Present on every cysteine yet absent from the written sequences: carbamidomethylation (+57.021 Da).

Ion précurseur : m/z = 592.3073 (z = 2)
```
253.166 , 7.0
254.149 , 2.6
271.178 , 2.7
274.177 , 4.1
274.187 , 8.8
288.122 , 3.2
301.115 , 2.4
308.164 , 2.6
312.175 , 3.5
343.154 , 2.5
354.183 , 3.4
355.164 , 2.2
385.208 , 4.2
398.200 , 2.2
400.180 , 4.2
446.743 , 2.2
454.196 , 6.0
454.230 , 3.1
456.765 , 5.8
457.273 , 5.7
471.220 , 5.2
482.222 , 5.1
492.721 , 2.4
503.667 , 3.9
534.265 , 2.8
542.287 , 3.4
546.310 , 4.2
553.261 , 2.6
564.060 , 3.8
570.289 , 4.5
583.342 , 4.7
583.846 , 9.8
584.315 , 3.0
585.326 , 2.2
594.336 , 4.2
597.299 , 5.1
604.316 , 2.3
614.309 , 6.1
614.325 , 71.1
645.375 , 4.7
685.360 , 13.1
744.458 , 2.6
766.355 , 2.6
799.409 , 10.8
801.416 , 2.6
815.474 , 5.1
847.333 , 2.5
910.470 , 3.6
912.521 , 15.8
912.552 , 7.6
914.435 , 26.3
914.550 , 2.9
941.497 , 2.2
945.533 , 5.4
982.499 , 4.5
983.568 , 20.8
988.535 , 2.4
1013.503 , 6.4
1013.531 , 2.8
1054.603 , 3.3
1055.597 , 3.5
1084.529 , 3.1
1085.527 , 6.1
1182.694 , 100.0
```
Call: VAVDNAPQDVR (prob. 99%)
Calculated monoisotopic mass: 1182.5993 Da | Matched intensity: 35% | Bond coverage: 7 of 10 | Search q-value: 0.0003 | From protein: Probable chemoreceptor glutamine deamidase CheD (cheD, B8GZ98) | Protein's organism: Caulobacter vibrioides
Marked peaks: 274.187 is y2, 301.115 is internal DNA, 385.208 is b4, 400.180 is internal AVDN, 482.222 is b5-NH3, 534.265 is y10-NH3++, 553.261 is b6-NH3, 570.289 is b6, 597.299 is y5-NH3, 614.325 is y5, 685.360 is y6, 799.409 is y7, 914.435 is y8, 1013.503 is y9, 1084.529 is y10

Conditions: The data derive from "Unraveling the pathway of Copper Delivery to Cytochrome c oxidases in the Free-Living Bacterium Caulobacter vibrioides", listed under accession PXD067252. Taxon: Caulobacter vibrioides NA1000. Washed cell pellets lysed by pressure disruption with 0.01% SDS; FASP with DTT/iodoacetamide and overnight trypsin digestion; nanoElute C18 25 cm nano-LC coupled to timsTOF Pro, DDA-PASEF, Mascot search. The proteins had been digested by trypsin. Measurements were performed with timsTOF Pro as the instrument.